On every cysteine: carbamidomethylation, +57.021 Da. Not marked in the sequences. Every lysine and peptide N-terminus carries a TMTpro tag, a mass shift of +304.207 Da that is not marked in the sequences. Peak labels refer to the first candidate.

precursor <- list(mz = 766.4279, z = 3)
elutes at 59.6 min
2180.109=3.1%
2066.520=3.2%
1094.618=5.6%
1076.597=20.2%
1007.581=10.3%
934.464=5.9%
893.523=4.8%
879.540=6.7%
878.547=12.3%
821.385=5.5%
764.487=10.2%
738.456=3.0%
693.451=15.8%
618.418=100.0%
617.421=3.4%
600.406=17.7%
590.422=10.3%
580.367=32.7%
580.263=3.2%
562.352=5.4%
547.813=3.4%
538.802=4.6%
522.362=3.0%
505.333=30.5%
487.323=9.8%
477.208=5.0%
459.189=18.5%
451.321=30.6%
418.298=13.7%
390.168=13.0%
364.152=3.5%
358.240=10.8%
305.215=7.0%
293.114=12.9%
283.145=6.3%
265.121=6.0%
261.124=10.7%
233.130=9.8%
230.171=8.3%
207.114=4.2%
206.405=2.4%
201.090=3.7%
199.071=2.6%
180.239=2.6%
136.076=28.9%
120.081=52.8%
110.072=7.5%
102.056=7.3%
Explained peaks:
451.32 y1 +K
580.37 y2 +E
693.45 y3 +L
764.49 y4 +A
893.52 y5 +E
418.30 b1 +L
505.33 b2 +S
618.42 b3 +I
878.55 b5 +PY
1007.58 b6 +E
1094.62 b7 +S
562.35 y2-H2O
487.32 b2-H2O
600.41 b3-H2O
1076.60 b7-H2O
590.42 a3
201.09 int(EA)
233.13 int(PY-CO)
261.12 int(PY)
265.12 int(YE-CO)
293.11 int(YE)
364.15 int(ESF)
390.17 int(PYE)
102.06 imm E
120.08 imm F
136.08 imm Y
305.22 whole tag
Sequences that fit:
#1 LSIPYESFYEALEK, probability 99%
PTMs: only the fixed ones
Formula: C96[13C]14H167N17[15N]4O31
Calculated mass: 2296.2488 Da
Explained intensity: 81%
Bond coverage: 11 of 13
Measured neutral mass: 2296.262 Da
Stretches of unproven order: P4-Y5, F8-Y9

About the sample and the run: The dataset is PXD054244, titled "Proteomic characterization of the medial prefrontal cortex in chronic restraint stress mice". Taxon: Mus musculus. Proteolysis: trypsin. Spectra from Orbitrap Fusion Lumos.